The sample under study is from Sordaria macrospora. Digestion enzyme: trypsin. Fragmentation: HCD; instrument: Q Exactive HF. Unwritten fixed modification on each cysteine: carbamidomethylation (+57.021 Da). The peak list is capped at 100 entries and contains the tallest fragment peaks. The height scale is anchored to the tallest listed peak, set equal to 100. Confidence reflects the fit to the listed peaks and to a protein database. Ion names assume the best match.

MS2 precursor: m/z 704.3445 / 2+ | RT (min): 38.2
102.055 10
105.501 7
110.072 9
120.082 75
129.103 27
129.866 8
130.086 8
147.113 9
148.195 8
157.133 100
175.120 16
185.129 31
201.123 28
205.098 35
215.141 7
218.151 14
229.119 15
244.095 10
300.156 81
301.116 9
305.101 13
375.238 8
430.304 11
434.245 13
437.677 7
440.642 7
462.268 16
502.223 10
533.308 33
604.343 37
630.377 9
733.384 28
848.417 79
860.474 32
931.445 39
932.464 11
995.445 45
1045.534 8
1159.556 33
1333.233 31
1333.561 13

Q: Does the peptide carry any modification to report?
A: Yes, the peptide has oxidation on M5.

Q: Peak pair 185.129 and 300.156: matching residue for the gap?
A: A difference of 115.027 is observed; it matches aspartate (D), residue mass 115.027.

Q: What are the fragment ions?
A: 175.120 = y1 +R, 375.238 = y3 +SL, 462.268 = y4 +S, 533.308 = y5 +A, 604.343 = y6 +A, 733.384 = y7 +E, 848.417 = y8 +D, 995.445 = y9 +M[+15.9949], 185.129 = b2 +AI, 300.156 = b3 +D, 931.445 = y9-CH4SO, 1159.556 = y11-CH4SO, 157.133 = a2, 201.123 = internal SL, 229.119 = internal ID, 102.055 = imm E

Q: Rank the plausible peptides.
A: AIDLM[+15.9949]DEAASSLR
Match confidence: 99%
Other possibilities: none close

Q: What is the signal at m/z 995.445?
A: That peak, m/z 995.445, is y9: the last 9 residues (MDEAASSLR), charge 1+.

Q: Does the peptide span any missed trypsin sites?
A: It has none.

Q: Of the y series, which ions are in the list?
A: y1, y3, y4, y5, y6, y7, y8 and y9.